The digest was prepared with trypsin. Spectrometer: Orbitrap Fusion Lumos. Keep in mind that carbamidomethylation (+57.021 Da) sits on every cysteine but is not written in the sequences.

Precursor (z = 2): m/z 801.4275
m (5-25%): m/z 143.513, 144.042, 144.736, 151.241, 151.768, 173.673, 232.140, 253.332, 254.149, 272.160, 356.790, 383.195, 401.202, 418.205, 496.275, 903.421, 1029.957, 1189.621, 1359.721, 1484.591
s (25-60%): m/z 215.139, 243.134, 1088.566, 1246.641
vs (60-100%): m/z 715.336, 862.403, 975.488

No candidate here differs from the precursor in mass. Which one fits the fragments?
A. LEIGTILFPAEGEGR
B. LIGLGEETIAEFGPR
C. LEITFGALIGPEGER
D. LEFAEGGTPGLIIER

Best fit: A
Matched fragment ions of the b and y series: 10 for A, 0 for B, 3 for C and 2 for D.

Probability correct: 99%
Ion assignments:
mz,ion
215.139,a2
232.140,y2
243.134,b2
254.149,internal IGT-H2O
272.160,internal IGT
401.202,internal EIGT
418.205,y4
496.275,b5-H2O
715.336,y7
862.403,y8
975.488,y9
1088.566,y10
1189.621,y11
1246.641,y12
1359.721,y13